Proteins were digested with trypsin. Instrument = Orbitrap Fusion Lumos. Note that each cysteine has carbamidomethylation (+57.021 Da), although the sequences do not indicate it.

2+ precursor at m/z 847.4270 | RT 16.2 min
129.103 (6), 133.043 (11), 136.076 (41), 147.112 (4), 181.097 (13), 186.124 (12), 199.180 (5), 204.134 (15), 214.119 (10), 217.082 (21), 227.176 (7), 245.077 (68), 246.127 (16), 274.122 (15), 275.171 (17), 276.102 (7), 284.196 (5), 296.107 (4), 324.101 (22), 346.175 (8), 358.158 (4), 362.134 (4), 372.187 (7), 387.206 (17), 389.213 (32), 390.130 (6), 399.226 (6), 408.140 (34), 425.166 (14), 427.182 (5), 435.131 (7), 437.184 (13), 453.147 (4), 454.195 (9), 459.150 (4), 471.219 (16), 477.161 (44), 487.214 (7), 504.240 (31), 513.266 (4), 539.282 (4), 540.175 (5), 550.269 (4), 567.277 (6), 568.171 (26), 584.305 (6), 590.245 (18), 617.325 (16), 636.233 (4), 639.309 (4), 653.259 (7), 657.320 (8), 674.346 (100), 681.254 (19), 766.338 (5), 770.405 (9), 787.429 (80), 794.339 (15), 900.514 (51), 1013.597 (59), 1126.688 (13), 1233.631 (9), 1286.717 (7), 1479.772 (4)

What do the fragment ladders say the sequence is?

At charge 2+, a precursor m/z of 847.4270 gives a neutral mass of 1692.839 Da.

The y ions, taken from the C-terminus, build up from water plus a proton (19.018):
y1 147.112: +128.094 = K
y2 204.134: +57.022 = G
y3 275.171: +71.037 = A
y4 389.213: +114.042 = N
y5 504.240: +115.027 = D
y6 617.325: +113.085 = L/I
y7 674.346: +57.021 = G
y8 787.429: +113.083 = L/I
y9 900.514: +113.085 = L/I
y10 1013.597: +113.083 = L/I
y11 1126.688: +113.091 = L/I
y12 1286.717: +160.029 = C(+57.02)
Remainder from the last y ion to MH+: 407.13 = an unresolved gap

Beginning at a proton (1.007), read the b ions from the N-terminus:
b2 245.077: +244.070 = possibly D + E, or M(+15.99) + P (order not shown)
b3 408.140: +163.063 = Y
b4 568.171: +160.031 = C(+57.02)
b5 681.254: +113.083 = L/I
b6 794.339: +113.085 = L/I

Together the steps give <gap 244.070>YCLLLLGLDNAGK, with each open stretch written as its mass. Mass does not tell L from I, so L stands for either.

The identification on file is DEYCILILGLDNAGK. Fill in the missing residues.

244.070: DE, 244.070 by calculation
Whole peptide: calculated 1692.839 Da, measured 1692.839.

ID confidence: 99%
Fragment matches: 129.103 -> y1-18, 133.043 -> C(cam) immonium, 136.076 -> Y immonium, 147.112 -> y1, 186.124 -> y2-18, 199.180 -> internal-IL-28, 204.134 -> y2, 217.082 -> a2, 227.176 -> internal-IL, 245.077 -> b2, 246.127 -> internal-CI-28, 274.122 -> internal-CI, 275.171 -> y3, 284.196 -> internal-ILG, 296.107 -> internal-YC-28, 324.101 -> internal-YC, 372.187 -> y4-17, 387.206 -> internal-CIL, 389.213 -> y4, 390.130 -> b3-18, 399.226 -> internal-LGLD, 408.140 -> b3, 437.184 -> internal-YCI, 487.214 -> y5-17, 504.240 -> y5, 540.175 -> a4, 550.269 -> internal-YCIL, 568.171 -> b4, 617.325 -> y6, 653.259 -> a5, 657.320 -> y7-17, 674.346 -> y7, 681.254 -> b5, 766.338 -> a6, 770.405 -> y8-17, 787.429 -> y8, 794.339 -> b6, 900.514 -> y9, 1013.597 -> y10, 1126.688 -> y11, 1286.717 -> y12